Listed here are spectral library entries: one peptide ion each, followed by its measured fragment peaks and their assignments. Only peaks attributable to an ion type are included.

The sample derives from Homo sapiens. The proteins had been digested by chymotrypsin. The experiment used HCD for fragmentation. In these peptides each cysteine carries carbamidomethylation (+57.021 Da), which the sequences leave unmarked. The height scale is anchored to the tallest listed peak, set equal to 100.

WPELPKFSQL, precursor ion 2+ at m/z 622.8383
> (120.081, 7) immonium F
> (132.102, 8) y1
> (159.092, 46) immonium W
> (199.108, 5) internal-PE-CO
> (216.098, 4) internal-SQ
> (226.155, 14) internal-PK
> (227.103, 20) internal-PE
> (242.150, 5) y2-H2O
> (243.134, 9) y2-NH3
> (256.145, 10) a2
> (260.161, 4) y2
> (284.140, 10) b2
> (340.188, 16) internal-PEL
> (373.224, 5) internal-PKF
> (413.183, 12) b3
> (460.257, 4) internal-PKFS
> (494.262, 3) y4
> (498.273, 4) a4
> (521.287, 5) y9-NH3++
> (526.268, 8) b4
> (529.799, 43) y9++
> (588.315, 13) internal-PKFSQ
> (614.326, 11) precursor-NH3++
> (701.400, 9) y6-H2O
> (702.384, 12) y6-NH3
> (712.404, 7) internal-PELPKF
> (719.410, 100) y6
> (815.468, 5) y7-NH3
> (832.494, 37) y7
> (943.526, 8) y8-H2O
> (961.536, 20) y8
> (985.517, 3) b8
> (1041.566, 4) y9-NH3
> (1058.589, 59) y9
Probability correct: 99%

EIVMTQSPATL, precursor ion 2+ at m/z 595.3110
> (132.102, 43) y1
> (169.098, 18) internal-PA
> (173.092, 9) internal-AT
> (203.122, 8) internal-VM-CO
> (215.139, 99) a2
> (225.124, 14) b2-H2O
> (230.114, 9) internal-TQ
> (231.117, 10) internal-VM
> (233.150, 100) y2
> (243.134, 68) b2
> (252.135, 12) internal-PAT-H2O
> (256.130, 13) internal-SPA
> (270.145, 28) internal-PAT
> (317.146, 14) internal-TQS
> (324.193, 39) b3-H2O
> (342.203, 44) b3
> (357.178, 18) internal-SPAT
> (361.155, 8) internal-MTQ
> (383.230, 57) y4-H2O
> (401.240, 61) y4
> (448.187, 15) internal-MTQS
> (455.233, 9) b4-H2O
> (470.262, 21) y5-H2O
> (473.244, 12) b4
> (488.273, 30) y5
> (556.281, 21) b5-H2O
> (574.292, 12) b5
> (598.321, 8) y6-H2O
> (684.340, 10) b6-H2O
> (699.369, 16) y7-H2O
> (702.351, 10) b6
> (771.372, 40) b7-H2O
> (789.382, 35) b7
> (830.409, 13) y8-H2O
> (929.478, 8) y9-H2O
> (957.472, 12) b9
Probability correct: 99%

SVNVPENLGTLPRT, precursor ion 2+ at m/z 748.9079
> (159.113, 8) a2
> (169.098, 1) b2-H2O
> (186.124, 11) internal-VN-CO
> (187.108, 10) b2
> (214.119, 5) internal-VN
> (227.103, 1) internal-PE
> (283.141, 1) b3-H2O
> (284.124, 1) b3-NH3
> (301.152, 43) b3
> (341.147, 2) internal-PEN
> (372.225, 9) a4
> (373.221, 7) y3
> (383.194, 1) b4-NH3
> (400.220, 8) b4
> (454.231, 2) internal-PENL
> (486.305, 3) y4
> (549.303, 12) y10++
> (569.339, 1) y5-H2O
> (587.352, 2) y5
> (598.837, 2) y11++
> (644.374, 9) y6
> (757.458, 3) y7
> (871.501, 5) y8
> (1000.544, 3) y9
> (1079.585, 1) y10-H2O
> (1080.576, 2) y10-NH3
> (1097.597, 100) y10
> (1196.665, 4) y11
> (1310.708, 4) y12
Probability correct: 99%

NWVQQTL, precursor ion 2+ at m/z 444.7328
> (101.071, 21) immonium Q
> (132.102, 73) y1
> (159.092, 21) immonium W
> (212.104, 9) internal-QT-H2O
> (215.140, 11) y2-H2O
> (228.135, 26) internal-VQ
> (230.114, 8) internal-QT
> (233.150, 44) y2
> (257.125, 13) internal-QQ
> (273.135, 100) a2
> (283.120, 11) b2-H2O
> (284.104, 17) b2-NH3
> (301.130, 95) b2
> (343.199, 20) y3-H2O
> (356.194, 11) internal-VQQ
> (383.173, 9) b3-NH3
> (400.199, 83) b3
> (471.258, 7) y4-H2O
> (511.232, 11) b4-NH3
> (528.258, 22) b4
> (570.326, 12) y5-H2O
> (656.317, 8) b5
Probability correct: 99%

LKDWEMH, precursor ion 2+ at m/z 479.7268
> (110.072, 17) immonium H
> (156.077, 100) y1
> (242.187, 2) b2
> (269.107, 1) y2-H2O
> (287.118, 8) y2
> (302.115, 2) internal-DW
> (357.215, 1) b3
> (398.151, 1) y3-H2O
> (414.672, 3) y6-NH3++
> (416.161, 2) y3
> (423.186, 7) y6++
> (431.158, 5) internal-DWE
> (602.241, 4) y4
> (717.268, 13) y5
> (845.363, 3) y6
Probability correct: 99%

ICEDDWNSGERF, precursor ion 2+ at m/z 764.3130
> (133.043, 6) immonium C(cam)
> (159.092, 4) immonium W
> (246.128, 13) a2
> (262.086, 7) internal-CE-CO
> (274.122, 37) b2
> (290.081, 14) internal-CE
> (322.188, 10) y2
> (403.165, 6) b3
> (405.109, 13) internal-CED
> (451.231, 4) y3
> (508.253, 16) y4
> (518.192, 4) b4
> (520.136, 13) internal-CEDD
> (595.285, 30) y5
> (633.220, 5) b5
> (692.302, 5) y6-NH3
> (698.766, 14) y11-H2O++
> (707.772, 17) y11++
> (709.328, 46) y6
> (895.407, 47) y7
> (1010.435, 33) y8
> (1108.438, 6) y9-NH3
> (1125.461, 58) y9
> (1236.494, 12) y10-H2O
> (1254.504, 100) y10
> (1397.515, 4) y11-NH3
> (1414.535, 27) y11
Probability correct: 99%